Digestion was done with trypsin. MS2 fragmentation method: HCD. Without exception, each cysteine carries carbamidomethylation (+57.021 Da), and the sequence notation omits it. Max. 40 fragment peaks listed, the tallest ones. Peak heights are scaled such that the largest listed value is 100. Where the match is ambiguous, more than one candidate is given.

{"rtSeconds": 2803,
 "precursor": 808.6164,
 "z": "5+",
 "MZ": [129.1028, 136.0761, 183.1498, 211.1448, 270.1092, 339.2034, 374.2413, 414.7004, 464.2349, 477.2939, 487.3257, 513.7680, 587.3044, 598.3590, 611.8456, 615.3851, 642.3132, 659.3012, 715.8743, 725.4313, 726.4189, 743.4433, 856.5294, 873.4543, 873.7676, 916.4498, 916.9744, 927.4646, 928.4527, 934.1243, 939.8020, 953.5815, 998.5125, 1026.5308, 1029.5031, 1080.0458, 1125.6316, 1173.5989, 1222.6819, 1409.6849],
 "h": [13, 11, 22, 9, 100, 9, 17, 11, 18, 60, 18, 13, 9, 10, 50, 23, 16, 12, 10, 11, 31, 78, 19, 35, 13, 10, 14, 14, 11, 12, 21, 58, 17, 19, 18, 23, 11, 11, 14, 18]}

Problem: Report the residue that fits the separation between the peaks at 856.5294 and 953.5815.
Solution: The step is 97.0521; proline (P) has residue mass 97.0528 and matches it.

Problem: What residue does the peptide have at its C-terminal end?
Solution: Residue: lysine (K).

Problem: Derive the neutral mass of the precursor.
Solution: (m/z − 1.00728) × 5 = 4038.046 Da.

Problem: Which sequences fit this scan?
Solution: GYRQHWVVFKETTLSYYKSQDEAPGDPIQQLNLK, firm, 99%

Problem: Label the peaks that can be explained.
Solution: [(129.1028, "y1-H2O"), (136.0761, "imm. Y"), (183.1498, "internal PI-CO"), (211.1448, "internal PI"), (270.1092, "internal PGD"), (339.2034, "internal PIQ"), (374.2413, "y3"), (414.7004, "b6++"), (464.2349, "b7++"), (477.2939, "y8++"), (487.3257, "y4"), (513.7680, "b8++"), (587.3044, "b9++"), (598.3590, "y5-NH3"), (611.8456, "y11++"), (615.3851, "y5"), (642.3132, "b5"), (715.8743, "b11++"), (726.4189, "y6-NH3"), (743.4433, "y6"), (856.5294, "y7"), (916.9744, "b15++"), (927.4646, "b7"), (939.8020, "b23+++"), (953.5815, "y8"), (998.5125, "b16++"), (1026.5308, "b8"), (1029.5031, "b26+++"), (1080.0458, "b17++"), (1125.6316, "y10"), (1173.5989, "b9"), (1222.6819, "y11")]

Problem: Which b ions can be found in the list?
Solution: b5, b6, b7, b8, b9, b11, b15, b16, b17, b23 and b26.